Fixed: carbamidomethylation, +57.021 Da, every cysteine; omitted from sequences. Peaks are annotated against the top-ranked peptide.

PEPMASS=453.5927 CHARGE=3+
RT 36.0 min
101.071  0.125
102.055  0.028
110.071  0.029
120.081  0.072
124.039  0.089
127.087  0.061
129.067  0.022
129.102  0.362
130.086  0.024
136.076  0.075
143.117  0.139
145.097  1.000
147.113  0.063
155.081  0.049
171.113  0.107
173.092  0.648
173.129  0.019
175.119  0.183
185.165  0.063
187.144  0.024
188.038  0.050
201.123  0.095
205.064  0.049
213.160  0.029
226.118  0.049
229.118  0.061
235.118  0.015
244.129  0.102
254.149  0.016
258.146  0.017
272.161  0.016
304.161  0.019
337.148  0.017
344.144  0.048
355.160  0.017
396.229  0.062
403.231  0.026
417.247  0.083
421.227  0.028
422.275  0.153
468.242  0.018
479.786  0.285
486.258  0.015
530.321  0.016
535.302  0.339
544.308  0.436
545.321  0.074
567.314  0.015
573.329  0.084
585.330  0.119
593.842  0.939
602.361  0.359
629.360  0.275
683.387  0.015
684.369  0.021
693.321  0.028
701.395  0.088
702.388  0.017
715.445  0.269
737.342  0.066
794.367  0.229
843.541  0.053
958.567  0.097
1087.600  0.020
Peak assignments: 145.097 a2, 593.842 y10²⁺, 173.092 b2, 544.308 y9²⁺, 602.361 y5, 535.302 y9-H2O²⁺, 479.786 y8²⁺, 629.360 y11²⁺, 715.445 y6, 175.119 y1, 422.275 y7²⁺, 143.117 AV-CO internal, 585.330 y5-NH3, 171.113 AV internal, 244.129 DK internal, 958.567 y8, 201.123 VE-CO internal, 417.247 y3, 396.229 y10³⁺, 229.118 VE internal, 843.541 y7, 155.081 b2-H2O, 344.144 VED internal, 102.055 Imm-E, 1087.600 y9, 304.161 y2, 254.149 b3-H2O, 272.161 b3, 486.258 EDKL internal
Match: TAVEDKLGKLER (0.99)
Chemical formula: C58H103N17O20
Precursor error: -0.2 ppm
Bond coverage: 10 of 11
Measured neutral mass: 1357.756 Da

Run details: The digesting enzyme was trypsin.